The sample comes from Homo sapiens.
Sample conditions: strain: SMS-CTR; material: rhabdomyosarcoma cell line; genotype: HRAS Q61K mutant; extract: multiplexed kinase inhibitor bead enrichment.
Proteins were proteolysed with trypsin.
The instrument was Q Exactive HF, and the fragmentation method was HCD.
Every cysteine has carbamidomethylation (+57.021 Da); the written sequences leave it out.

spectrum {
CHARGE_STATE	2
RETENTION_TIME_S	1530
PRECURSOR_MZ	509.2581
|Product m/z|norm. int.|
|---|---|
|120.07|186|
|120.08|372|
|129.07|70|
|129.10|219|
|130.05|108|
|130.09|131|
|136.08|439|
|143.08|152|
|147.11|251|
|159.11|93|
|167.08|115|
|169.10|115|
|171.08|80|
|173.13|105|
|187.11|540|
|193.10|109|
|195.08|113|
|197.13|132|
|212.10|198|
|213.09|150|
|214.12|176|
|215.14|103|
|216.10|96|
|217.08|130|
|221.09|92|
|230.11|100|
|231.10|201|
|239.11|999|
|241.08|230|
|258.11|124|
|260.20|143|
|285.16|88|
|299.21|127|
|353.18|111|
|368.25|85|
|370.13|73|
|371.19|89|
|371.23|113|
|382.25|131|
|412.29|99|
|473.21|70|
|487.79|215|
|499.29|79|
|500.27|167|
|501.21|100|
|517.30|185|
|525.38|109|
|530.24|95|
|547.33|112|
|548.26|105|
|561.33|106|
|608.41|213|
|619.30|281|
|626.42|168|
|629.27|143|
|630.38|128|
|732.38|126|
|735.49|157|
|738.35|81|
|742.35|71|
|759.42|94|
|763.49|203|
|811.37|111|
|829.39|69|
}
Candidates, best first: {"EEEIQELK": "99%"}
Calculated mass: 1016.5026 Da | Precursor error: -0.9 ppm | Matched intensity: 22% | Source protein: cGMP-dependent protein kinase 1 (PRKG1, Q13976) | Protein positions: 30-37 | Residues whose order the peaks leave open: Q5-E6
Fragment assignments:
m/z 129.10: y1-H2O
m/z 130.09: y1-NH3
m/z 147.11: y1
m/z 231.10: a2
m/z 241.08: b2-H2O
m/z 260.20: y2
m/z 353.18: EIQ-H2O internal
m/z 370.13: b3-H2O
m/z 371.19: EIQ internal
m/z 371.23: y3-H2O
m/z 499.29: y4-H2O
m/z 500.27: y4-NH3
m/z 517.30: y4
m/z 630.38: y5
m/z 759.42: y6